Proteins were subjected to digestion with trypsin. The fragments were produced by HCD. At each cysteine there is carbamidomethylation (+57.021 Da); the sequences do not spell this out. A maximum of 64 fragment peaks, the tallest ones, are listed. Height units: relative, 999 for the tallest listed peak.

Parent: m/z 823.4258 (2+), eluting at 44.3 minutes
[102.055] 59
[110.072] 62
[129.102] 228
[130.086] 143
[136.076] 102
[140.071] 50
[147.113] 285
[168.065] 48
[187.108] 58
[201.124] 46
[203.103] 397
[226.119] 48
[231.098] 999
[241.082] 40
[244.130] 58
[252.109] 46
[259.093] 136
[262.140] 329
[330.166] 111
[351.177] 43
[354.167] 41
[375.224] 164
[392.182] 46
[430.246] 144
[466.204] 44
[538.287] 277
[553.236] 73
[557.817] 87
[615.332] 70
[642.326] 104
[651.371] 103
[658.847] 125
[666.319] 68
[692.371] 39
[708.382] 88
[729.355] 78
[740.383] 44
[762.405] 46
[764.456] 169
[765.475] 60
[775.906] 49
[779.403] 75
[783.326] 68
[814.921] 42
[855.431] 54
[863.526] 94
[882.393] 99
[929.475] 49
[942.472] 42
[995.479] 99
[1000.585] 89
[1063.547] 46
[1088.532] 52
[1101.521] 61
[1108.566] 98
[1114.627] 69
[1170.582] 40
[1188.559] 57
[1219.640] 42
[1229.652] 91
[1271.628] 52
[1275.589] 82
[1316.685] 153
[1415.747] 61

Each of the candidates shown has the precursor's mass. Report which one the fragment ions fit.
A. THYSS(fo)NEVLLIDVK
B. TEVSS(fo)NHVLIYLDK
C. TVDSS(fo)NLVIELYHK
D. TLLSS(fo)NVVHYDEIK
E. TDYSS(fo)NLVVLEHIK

Choose B, TEVSS(fo)NHVLIYLDK. Matched b and y ions per candidate: 1 for A, 23 for B, 2 for C, 1 for D and 1 for E.

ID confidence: 0.90
Peaks accounted for:
147.113 y1
262.140 y2
375.224 y3
538.287 y4
651.371 y5
764.456 y6
863.526 y7
1000.585 y8
1114.627 y9
557.817 y9++
1229.652 y10
615.332 y10++
1316.685 y11
658.847 y11++
1415.747 y12
708.382 y12++
231.098 b2
330.166 b3
783.326 b7
882.393 b8
995.479 b9
1108.566 b10
1271.628 b11
129.102 y1-H2O
130.086 y1-NH3
244.130 y2-H2O
203.103 a2
187.108 int. VS
252.109 int. NH
351.177 int. NHV
392.182 int. YLD
466.204 int. S(fo)NHV
102.055 immonium E
110.072 immonium H
136.076 immonium Y